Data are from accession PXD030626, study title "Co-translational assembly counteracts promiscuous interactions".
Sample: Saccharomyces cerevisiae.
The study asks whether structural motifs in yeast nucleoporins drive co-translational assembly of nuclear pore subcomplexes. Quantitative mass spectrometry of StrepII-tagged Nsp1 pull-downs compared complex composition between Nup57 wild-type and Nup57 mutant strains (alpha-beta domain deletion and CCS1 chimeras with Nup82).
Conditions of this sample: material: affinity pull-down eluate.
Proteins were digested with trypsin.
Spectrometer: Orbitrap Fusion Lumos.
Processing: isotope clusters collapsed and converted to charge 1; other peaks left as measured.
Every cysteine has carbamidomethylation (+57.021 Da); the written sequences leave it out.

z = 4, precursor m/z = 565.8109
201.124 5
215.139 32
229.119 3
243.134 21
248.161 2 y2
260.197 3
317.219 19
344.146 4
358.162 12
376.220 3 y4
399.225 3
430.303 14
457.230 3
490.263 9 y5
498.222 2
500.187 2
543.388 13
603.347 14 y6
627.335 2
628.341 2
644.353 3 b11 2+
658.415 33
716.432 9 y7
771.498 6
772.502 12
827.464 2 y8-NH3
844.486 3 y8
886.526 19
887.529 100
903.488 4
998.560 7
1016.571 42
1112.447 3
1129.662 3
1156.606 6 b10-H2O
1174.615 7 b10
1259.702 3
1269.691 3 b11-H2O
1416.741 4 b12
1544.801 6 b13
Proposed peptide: TKKEENILMSIEQLLNGATK
Est. probability: 0.90
Not ruled out: nothing close
PTMs: none; Molecular formula: C97H170N26O33S; Monoisotopic mass: 2259.2144 Da; Precursor mass error: +0.0 ppm; Cleavages seen: 8 of 19; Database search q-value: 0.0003; Order not shown by the fragments: T1-S10, G17-A18, T19-K20